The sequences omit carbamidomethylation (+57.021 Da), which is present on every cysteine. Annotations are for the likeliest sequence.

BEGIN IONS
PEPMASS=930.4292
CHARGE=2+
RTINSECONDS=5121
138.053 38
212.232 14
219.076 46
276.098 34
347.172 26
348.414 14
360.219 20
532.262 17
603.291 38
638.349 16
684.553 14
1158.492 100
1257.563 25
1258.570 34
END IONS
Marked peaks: {"y11": 1158.492, "b2": 219.076, "y6": 603.291, "b3": 276.098, "y12 iso1": 1258.570, "y12": 1257.563, "y3": 360.219, "y5": 532.262}
Shortlist:
1. AM[Oxidation]GVDLVGGYYDAGDNVK 0.90
Modifications: oxidation on M2 | Calculated mass: 1858.8407 Da | Mass error: +1.7 ppm | Cleavages seen: 7 of 17 | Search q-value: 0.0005 | Neutral mass: 1858.844 Da

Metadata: Experimental condition: organism: Nicotiana benthamiana. The protease here was trypsin. The mass spectrometer used was Orbitrap Exploris 480, with HCD as the fragmentation method.